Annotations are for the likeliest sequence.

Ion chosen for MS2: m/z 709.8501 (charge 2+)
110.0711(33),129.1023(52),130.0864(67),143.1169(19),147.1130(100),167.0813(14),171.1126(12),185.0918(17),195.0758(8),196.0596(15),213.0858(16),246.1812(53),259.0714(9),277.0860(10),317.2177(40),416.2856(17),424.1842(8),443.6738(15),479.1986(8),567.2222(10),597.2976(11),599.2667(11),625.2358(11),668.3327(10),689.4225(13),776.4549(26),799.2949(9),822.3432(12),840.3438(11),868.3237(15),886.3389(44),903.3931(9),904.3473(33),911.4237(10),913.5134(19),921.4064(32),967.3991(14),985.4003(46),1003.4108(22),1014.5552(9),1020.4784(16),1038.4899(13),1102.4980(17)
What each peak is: 147.1130 y1 | 246.1812 y2 | 317.2177 y3 | 416.2856 y4 | 689.4225 y7 | 776.4549 y8 | 913.5134 y9 | 1014.5552 y10 | 277.0860 b2 | 904.3473 b8 | 1003.4108 b9 | 1102.4980 b10 | 129.1023 y1-H2O | 130.0864 y1-NH3 | 213.0858 b2-CH4SO | 259.0714 b2-H2O | 625.2358 b5-H2O | 799.2949 b7-H2O | 840.3438 b8-CH4SO | 886.3389 b8-H2O | 443.6738 b8-H2O 2+ | 985.4003 b9-H2O | 1038.4899 b10-CH4SO | 143.1169 VA-CO internal | 171.1126 VA internal | 110.0711 Imm-H
Call: EM[+15.9949]QTHSSSVVAVK
How sure: 0.99
Modifications: oxidation on M2
Molecular formula: C58H99N17O22S
Monoisotopic mass: 1417.6871 Da
Explained intensity: 76%
Backbone bonds with an ion: 10 of 12
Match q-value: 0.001
Precursor neutral mass: 1417.686 Da
Residues whose order the peaks leave open: E1-M2

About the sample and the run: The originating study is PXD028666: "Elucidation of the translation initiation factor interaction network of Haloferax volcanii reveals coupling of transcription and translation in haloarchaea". Sample species: Haloferax volcanii. Sample conditions: material: cytoplasmic extract, nickel affinity eluate; extract: His6-tag co-affinity isolation, tryptic digest. enzyme=trypsin. Spectra were acquired by HCD fragmentation; the instrument was LTQ Orbitrap Velos.